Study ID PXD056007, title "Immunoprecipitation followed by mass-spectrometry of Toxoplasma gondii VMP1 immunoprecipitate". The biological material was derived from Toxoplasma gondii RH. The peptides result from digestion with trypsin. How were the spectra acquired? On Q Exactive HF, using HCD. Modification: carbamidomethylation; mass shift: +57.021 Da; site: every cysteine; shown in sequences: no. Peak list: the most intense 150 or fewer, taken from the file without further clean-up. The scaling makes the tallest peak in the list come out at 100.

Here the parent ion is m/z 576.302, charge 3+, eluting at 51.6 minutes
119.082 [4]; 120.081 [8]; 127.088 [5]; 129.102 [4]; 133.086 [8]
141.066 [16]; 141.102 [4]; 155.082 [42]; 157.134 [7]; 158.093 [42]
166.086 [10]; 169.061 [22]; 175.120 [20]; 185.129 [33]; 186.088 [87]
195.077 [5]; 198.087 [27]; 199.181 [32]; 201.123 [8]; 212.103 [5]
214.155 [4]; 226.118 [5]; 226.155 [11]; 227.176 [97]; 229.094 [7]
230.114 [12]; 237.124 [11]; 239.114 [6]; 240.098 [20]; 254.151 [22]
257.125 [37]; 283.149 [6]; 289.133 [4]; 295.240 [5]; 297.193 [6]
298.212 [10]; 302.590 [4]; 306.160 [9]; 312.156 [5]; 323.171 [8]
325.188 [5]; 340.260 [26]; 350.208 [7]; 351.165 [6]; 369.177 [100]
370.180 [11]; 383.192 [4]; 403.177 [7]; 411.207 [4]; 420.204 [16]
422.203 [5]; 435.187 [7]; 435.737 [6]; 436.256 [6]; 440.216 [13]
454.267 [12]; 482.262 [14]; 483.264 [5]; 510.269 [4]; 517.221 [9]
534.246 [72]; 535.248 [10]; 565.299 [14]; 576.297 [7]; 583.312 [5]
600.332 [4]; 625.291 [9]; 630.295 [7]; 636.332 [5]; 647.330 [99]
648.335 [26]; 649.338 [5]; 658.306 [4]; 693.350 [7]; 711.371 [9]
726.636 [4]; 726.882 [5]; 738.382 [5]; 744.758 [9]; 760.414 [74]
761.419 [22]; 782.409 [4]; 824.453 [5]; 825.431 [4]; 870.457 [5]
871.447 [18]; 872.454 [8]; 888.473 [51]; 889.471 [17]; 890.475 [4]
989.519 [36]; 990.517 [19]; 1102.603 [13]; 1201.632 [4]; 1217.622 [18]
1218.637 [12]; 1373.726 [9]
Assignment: NAAPGVDLTQLLNNMR
ID confidence: 99%
Modified residues: none; Elemental formula: C72H123N23O24S; Monoisotopic mass: 1725.8832 Da; Backbone bonds with an ion: 13 of 15; Protein's organism: Homo sapiens; Cleavage: one end was not made by the enzyme; Order taken from the database: N1-A2, G5-V6
Peak annotations:
127.088: PG-CO internal
155.082: PG internal
158.093: a(2)
169.061: b(2)-NH3
175.120: y(1)
186.088: b(2)
199.181: LL-CO internal
212.103: TQ-H2O internal
226.118: APG internal
227.176: LL internal
229.094: NN internal
230.114: TQ internal
239.114: b(3)-H2O
240.098: b(3)-NH3
254.151: PGV internal
257.125: b(3)
289.133: y(2)-NH3
306.160: y(2)
325.188: APGV internal
369.177: PGVD internal
370.180: PGVD internal M+1
403.177: y(3)-NH3
420.204: y(3)
482.262: PGVDL internal
483.264: PGVDL internal M+1
510.269: b(6)
517.221: y(4)-NH3
534.246: y(4)
535.248: y(4) M+1
583.312: PGVDLT internal
625.291: b(7)
647.330: y(5)
648.335: y(5) M+1
649.338: y(5) M+2
726.882: y(13)-H2O++
738.382: b(8)
760.414: y(6)
761.419: y(6) M+1
871.447: y(7)-NH3
872.454: y(7)-NH3 M+1
888.473: y(7)
889.471: y(7) M+1
890.475: y(7) M+2
989.519: y(8)
990.517: y(8) M+1
1102.603: y(9)
1217.622: y(10)
1373.726: y(12)